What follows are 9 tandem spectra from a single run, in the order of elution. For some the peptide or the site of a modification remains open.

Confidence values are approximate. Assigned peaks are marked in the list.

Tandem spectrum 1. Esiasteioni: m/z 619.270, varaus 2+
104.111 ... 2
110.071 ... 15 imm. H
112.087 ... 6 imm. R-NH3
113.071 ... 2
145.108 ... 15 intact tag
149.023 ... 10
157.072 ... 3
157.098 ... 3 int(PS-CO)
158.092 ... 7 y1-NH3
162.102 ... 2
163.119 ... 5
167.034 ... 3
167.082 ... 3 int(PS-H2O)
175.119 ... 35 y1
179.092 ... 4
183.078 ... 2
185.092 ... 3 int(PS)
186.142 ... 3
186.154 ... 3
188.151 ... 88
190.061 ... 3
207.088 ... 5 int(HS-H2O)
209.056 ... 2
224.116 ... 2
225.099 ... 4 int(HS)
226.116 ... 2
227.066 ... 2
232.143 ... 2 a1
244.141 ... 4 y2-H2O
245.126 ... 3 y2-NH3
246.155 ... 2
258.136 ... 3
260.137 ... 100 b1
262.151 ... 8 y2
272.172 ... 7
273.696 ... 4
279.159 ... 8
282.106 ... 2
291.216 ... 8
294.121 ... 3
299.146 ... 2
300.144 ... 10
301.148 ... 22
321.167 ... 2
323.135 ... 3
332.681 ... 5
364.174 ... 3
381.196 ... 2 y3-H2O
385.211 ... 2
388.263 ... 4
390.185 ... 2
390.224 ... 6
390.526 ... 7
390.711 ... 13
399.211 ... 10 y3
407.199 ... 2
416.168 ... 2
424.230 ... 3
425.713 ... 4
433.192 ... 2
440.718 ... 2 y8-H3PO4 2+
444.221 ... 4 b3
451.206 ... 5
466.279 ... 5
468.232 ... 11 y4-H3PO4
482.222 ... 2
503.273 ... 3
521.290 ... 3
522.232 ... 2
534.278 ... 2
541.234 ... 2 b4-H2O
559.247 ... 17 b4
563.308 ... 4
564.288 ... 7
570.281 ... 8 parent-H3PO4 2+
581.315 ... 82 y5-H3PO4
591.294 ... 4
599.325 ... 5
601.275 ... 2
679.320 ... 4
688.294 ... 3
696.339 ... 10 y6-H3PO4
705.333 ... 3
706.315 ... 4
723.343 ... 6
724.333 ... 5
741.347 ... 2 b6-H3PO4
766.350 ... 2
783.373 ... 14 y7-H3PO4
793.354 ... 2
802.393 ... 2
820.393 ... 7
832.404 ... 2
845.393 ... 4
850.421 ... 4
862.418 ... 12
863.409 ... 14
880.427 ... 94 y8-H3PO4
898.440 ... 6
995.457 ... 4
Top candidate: (itraq4)-DPSDLS(ph)HSR, confident, 98%

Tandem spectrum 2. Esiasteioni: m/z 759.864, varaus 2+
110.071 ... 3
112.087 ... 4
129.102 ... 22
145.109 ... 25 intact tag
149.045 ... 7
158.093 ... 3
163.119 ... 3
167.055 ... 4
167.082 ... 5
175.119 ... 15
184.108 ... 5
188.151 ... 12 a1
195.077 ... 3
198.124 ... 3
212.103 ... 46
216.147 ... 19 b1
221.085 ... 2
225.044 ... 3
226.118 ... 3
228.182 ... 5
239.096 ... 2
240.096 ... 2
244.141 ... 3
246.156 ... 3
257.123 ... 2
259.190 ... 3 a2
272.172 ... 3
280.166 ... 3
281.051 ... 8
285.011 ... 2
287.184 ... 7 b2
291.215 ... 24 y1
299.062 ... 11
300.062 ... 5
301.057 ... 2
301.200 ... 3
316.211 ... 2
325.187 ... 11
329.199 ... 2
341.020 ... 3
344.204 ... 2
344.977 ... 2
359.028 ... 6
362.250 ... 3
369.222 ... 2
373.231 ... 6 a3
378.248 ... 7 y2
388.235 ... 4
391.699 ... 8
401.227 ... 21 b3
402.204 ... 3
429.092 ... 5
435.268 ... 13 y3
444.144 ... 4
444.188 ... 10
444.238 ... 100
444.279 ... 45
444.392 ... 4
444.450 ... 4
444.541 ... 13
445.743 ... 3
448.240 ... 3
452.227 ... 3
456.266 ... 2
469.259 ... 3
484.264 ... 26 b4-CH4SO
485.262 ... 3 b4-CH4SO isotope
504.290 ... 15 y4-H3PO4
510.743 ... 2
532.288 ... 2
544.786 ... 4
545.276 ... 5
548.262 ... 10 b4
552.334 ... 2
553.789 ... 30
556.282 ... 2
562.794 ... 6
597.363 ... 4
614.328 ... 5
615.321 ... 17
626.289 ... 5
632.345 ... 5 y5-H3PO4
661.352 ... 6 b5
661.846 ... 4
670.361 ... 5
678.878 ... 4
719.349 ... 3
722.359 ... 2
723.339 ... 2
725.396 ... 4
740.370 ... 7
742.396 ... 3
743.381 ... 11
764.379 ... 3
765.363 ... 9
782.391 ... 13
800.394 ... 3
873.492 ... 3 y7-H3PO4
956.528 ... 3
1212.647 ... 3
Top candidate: (itraq4)-AANM(ox)LQQS(ph)GSK(itraq4), confident, 99%

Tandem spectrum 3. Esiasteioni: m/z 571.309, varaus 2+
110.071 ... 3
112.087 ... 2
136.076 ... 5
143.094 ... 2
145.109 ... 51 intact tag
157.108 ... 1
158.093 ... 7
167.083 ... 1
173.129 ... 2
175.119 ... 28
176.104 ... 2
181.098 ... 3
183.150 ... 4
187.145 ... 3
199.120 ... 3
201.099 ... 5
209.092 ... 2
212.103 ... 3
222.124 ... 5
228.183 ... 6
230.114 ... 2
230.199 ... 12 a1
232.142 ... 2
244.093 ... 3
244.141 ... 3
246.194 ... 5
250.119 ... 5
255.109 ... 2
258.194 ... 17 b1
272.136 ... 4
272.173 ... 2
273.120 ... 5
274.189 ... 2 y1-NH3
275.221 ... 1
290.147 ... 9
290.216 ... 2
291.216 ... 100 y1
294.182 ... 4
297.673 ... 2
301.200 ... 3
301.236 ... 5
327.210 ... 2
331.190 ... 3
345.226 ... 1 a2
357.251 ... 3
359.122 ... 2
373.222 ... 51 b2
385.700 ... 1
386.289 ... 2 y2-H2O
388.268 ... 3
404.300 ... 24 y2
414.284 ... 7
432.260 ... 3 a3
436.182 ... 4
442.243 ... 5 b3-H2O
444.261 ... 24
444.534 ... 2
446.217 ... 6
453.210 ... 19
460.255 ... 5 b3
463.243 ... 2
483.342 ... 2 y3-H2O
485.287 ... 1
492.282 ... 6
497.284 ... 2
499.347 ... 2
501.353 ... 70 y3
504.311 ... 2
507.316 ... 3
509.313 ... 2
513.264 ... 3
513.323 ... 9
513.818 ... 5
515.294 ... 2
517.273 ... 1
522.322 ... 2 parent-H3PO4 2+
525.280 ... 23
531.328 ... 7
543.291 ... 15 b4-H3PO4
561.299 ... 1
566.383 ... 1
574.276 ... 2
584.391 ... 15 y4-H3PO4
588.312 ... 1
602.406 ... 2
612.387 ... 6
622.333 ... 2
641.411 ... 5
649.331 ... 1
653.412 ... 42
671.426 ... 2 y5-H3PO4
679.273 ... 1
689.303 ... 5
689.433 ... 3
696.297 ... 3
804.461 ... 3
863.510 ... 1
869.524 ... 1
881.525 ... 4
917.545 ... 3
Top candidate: (itraq4)-LDST(ph)PLK(itraq4), fairly confident, 95%

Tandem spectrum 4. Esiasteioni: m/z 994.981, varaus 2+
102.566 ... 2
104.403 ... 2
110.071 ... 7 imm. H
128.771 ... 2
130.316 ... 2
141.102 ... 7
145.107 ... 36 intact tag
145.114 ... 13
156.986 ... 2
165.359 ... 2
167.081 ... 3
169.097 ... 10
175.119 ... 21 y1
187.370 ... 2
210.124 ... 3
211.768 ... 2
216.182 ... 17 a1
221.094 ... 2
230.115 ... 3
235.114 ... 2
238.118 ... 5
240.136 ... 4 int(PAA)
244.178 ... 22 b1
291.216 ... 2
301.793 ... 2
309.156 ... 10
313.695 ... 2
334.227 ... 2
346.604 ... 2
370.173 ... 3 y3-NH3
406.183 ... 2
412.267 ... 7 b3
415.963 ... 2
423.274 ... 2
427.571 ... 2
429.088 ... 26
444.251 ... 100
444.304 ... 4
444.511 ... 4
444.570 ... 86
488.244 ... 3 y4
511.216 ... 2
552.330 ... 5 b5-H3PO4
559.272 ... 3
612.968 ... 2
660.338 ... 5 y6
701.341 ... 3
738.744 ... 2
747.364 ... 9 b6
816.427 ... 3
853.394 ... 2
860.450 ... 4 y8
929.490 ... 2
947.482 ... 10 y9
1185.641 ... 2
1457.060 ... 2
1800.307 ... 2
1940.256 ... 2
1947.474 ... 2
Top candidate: (itraq4)-VPAAS(ph)PSAHSISTATPDR, fairly confident, 85% or (itraq4)-VPAASPS(ph)AHSISTATPDR, doubtful, 10%
The peaks do not settle the modification site.

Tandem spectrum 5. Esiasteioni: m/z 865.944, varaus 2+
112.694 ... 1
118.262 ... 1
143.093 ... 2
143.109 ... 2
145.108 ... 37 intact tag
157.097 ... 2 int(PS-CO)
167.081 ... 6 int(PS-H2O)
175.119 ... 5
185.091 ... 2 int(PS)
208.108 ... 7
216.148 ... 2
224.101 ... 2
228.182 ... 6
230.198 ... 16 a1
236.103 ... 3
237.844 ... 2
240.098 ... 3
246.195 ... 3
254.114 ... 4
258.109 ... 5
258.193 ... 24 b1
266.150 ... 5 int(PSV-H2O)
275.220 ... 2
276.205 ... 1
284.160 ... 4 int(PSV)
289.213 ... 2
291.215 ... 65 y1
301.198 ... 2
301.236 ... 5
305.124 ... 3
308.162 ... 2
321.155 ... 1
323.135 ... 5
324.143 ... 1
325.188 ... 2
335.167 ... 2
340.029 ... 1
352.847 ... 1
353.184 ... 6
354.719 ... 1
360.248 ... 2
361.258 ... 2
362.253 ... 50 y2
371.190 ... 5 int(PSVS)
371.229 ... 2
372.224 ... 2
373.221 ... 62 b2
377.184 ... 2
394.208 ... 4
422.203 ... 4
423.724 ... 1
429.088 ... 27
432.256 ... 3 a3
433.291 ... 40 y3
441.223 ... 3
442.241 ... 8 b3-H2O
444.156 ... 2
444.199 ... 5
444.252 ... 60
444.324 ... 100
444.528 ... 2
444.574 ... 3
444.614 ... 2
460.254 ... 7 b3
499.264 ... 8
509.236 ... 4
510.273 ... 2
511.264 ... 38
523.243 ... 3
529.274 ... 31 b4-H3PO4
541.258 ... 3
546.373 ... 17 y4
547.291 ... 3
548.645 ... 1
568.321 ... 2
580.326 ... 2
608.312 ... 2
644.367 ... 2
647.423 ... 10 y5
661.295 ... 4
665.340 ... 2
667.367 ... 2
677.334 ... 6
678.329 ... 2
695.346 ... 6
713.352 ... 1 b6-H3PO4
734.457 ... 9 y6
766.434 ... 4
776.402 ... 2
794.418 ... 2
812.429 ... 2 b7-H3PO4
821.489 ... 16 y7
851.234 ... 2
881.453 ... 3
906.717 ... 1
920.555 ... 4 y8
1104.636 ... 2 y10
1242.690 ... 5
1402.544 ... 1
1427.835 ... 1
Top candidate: (itraq4)-LDSS(ph)PSVSSTLAAK(itraq4), fairly confident, 90% or (itraq4)-LDSSPS(ph)VSSTLAAK(itraq4), doubtful, 5%
The peaks do not settle the modification site.

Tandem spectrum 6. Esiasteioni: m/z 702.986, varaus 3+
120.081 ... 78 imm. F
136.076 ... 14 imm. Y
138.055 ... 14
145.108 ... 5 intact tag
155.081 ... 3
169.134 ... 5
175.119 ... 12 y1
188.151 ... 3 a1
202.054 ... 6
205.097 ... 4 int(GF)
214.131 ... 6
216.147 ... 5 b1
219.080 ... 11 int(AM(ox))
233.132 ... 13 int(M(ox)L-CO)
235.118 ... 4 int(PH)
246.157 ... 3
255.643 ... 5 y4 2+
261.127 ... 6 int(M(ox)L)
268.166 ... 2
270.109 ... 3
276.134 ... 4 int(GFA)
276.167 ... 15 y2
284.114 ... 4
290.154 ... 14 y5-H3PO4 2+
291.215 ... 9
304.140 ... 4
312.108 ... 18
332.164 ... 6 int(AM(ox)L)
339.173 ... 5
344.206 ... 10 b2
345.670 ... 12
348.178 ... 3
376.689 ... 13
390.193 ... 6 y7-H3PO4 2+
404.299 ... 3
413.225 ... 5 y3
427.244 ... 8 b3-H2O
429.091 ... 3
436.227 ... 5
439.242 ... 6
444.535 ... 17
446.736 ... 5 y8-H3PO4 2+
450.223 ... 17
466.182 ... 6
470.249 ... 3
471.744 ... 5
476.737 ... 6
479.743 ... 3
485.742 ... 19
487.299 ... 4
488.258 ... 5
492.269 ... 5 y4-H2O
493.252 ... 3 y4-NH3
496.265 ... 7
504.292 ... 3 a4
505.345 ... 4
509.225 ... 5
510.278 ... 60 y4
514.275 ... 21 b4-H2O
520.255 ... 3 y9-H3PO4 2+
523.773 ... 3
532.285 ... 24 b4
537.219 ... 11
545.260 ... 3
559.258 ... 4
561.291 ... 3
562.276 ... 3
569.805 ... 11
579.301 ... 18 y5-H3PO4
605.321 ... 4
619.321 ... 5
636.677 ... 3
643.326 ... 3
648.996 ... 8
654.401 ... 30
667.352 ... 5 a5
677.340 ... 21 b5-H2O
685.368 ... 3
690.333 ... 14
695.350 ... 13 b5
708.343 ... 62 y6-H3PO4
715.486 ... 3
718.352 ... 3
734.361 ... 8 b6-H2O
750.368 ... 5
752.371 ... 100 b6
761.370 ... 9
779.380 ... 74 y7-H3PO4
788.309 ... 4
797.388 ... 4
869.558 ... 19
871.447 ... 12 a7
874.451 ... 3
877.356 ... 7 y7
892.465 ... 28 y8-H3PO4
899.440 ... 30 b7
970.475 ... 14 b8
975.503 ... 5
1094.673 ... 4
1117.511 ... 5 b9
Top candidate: (itraq4)-AQTSYGFAM(ox)LAES(ph)PHTR, confident, 99%

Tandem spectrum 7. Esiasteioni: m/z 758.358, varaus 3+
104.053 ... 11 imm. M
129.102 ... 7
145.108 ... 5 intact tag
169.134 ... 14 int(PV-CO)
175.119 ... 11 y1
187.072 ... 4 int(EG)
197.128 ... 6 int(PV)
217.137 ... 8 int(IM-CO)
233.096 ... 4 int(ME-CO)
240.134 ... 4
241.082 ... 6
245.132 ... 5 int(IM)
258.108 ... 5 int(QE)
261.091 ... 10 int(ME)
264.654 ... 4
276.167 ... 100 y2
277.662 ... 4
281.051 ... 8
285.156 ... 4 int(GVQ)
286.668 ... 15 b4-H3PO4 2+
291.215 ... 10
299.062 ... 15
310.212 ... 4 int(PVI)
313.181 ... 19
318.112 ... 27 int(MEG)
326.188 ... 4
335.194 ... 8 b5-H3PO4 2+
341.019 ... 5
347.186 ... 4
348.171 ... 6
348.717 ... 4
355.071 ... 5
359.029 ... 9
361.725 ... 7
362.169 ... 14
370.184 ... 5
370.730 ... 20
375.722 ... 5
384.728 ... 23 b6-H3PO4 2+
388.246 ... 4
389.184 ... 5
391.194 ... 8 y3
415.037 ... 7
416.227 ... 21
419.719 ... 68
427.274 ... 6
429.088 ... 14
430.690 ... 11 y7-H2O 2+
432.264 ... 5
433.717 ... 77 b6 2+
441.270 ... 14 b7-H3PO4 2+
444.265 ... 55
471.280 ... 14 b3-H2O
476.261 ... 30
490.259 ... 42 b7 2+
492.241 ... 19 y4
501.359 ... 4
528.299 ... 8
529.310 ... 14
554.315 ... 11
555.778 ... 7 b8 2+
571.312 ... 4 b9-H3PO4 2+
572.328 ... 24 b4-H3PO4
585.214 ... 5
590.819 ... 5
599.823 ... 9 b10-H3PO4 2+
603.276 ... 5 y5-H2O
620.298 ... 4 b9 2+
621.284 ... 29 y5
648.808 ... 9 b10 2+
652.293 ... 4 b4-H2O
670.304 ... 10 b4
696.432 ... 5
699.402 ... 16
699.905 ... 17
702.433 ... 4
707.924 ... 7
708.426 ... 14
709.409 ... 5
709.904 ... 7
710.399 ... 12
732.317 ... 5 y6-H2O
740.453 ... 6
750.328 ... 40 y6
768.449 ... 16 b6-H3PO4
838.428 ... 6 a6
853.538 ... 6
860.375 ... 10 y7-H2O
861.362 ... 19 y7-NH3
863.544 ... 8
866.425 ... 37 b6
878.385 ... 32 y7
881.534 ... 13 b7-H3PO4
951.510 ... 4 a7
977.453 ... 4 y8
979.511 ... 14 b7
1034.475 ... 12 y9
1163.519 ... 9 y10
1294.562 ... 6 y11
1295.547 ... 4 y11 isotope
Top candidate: (itraq4)-RTST(ph)PVIMEGVQEETDTR, tentative, 55% or (itraq4)-RTS(ph)TPVIMEGVQEETDTR, doubtful, 20% or (itraq4)-RT(ph)STPVIMEGVQEETDTR, doubtful, 20%
The peaks do not settle the modification site.

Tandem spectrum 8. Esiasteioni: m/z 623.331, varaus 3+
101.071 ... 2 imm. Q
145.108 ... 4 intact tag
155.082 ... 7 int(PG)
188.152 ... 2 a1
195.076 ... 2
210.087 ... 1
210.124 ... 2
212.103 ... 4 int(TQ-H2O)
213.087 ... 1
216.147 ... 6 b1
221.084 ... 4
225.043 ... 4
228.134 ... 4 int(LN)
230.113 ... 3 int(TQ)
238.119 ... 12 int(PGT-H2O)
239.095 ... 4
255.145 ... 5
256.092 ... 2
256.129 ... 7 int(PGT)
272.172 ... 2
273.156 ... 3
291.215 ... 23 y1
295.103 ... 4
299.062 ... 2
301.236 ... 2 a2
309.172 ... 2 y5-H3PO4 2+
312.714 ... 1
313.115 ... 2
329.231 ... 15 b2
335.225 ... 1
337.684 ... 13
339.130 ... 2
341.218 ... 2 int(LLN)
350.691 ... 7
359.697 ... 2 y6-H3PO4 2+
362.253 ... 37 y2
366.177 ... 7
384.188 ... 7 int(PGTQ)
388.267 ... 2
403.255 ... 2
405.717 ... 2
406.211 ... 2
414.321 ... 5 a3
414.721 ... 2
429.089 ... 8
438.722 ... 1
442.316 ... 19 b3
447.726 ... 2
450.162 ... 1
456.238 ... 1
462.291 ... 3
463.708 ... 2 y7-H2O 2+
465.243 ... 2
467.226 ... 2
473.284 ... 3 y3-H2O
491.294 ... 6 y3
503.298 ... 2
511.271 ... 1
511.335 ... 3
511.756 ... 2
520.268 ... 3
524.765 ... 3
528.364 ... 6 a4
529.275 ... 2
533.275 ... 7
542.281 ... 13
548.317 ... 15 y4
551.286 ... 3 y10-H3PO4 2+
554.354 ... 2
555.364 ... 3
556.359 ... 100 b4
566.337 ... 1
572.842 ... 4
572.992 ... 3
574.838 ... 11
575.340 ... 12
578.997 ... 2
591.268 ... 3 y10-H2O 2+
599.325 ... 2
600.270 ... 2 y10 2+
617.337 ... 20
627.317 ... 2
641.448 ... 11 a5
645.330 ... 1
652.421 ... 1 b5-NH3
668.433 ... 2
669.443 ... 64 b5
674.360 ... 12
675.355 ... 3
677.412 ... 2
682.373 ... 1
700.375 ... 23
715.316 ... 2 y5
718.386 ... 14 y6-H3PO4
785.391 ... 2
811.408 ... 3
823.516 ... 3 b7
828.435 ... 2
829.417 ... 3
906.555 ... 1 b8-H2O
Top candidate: (itraq4)-ALLNLPGTQTS(ph)GEAK(itraq4), confident, 99%

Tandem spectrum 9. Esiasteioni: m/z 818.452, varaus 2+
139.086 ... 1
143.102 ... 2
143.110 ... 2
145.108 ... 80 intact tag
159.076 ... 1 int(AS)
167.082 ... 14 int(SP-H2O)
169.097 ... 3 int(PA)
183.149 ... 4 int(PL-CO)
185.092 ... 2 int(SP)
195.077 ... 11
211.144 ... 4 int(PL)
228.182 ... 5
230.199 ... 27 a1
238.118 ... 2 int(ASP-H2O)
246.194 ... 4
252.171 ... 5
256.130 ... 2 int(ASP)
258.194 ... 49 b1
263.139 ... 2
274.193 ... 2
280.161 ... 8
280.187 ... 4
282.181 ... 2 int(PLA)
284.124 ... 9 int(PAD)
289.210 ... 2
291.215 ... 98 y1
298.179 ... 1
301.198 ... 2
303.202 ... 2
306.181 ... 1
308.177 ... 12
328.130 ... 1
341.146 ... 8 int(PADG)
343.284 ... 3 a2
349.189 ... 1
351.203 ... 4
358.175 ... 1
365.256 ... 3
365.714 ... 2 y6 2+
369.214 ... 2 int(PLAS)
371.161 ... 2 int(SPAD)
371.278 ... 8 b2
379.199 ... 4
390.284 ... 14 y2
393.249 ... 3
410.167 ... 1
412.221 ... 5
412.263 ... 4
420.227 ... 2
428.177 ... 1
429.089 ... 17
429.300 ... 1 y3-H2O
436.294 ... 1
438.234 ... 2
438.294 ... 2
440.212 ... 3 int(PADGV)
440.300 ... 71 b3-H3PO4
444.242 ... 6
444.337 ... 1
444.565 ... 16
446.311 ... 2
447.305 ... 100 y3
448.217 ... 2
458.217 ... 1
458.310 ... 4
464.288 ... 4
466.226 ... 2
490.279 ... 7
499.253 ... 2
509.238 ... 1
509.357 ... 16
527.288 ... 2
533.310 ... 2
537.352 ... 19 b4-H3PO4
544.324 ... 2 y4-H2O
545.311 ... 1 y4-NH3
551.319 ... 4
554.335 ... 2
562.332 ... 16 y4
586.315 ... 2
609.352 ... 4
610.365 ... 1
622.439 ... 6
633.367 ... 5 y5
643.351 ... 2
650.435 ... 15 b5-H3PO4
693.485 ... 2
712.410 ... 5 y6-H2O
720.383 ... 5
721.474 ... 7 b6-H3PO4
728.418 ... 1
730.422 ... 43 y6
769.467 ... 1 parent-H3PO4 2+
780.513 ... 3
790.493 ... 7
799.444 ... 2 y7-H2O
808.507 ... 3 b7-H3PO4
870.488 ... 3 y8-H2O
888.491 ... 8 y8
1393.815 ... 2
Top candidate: (itraq4)-LIS(ph)PLASPADGVK(itraq4), confident, 99%

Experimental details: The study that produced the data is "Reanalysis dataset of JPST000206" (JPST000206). Sampled organism(s): Homo sapiens. Quantitative phosphoproteomics comparing a metastatic clone of the colorectal cancer cell line HCT116 with its non-metastatic parent clone. Conditions of this sample: strain: HCT116; material: cells; extract: IMAC phosphopeptide enrichment; itraq mix: metastatic clone (116, 117) and non-metastatic parent clone (114, 115). Digest: trypsin. MS/MS acquired on LTQ Orbitrap Velos.